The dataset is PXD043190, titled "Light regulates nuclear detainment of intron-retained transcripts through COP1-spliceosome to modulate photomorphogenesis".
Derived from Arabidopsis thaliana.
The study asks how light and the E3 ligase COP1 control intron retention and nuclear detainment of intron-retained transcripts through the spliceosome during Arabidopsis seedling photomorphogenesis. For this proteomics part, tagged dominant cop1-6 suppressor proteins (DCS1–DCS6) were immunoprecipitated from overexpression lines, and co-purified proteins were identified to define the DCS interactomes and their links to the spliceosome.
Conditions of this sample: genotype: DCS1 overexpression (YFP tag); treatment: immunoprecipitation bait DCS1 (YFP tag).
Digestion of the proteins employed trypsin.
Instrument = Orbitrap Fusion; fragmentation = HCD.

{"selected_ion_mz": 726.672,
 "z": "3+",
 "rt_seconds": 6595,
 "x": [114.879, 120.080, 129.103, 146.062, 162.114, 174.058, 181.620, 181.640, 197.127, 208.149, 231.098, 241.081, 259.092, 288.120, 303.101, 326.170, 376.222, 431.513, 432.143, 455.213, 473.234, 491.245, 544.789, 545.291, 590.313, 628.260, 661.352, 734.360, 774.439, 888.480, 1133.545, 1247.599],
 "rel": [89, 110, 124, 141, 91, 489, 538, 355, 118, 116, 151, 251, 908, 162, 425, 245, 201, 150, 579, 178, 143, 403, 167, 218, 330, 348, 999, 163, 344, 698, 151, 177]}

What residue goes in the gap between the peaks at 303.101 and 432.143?
Peak-to-peak difference 129.042; matches glutamate (E), residue mass 129.043.

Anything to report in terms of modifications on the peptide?
Yes: acetylation on the N-terminus.

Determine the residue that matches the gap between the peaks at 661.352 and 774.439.
Measured gap 113.087 versus residue mass 113.084: a match to leucine or isoleucine (L/I).

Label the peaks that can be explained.
y3 +TQK at 376.222; y4 +D at 491.245; y5 +V at 590.313; y6 +A at 661.352; y7 +L at 774.439; y8 +N at 888.480; y11 +NNM at 1247.599; b1 +[+42.0106]-M at 174.058; b2 +E at 303.101; b3 +E at 432.143; y1-H2O at 129.103; y4-H2O at 473.234; b5-H2O at 628.260; a1 at 146.062; internal-TE at 231.098; internal-EE-H2O at 241.081; internal-EE at 259.092; internal-TEG at 288.120

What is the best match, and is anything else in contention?
- [+42.0106]-MEEITEGVNNMNLAVDTQK [very high]

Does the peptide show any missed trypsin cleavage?
No site was missed.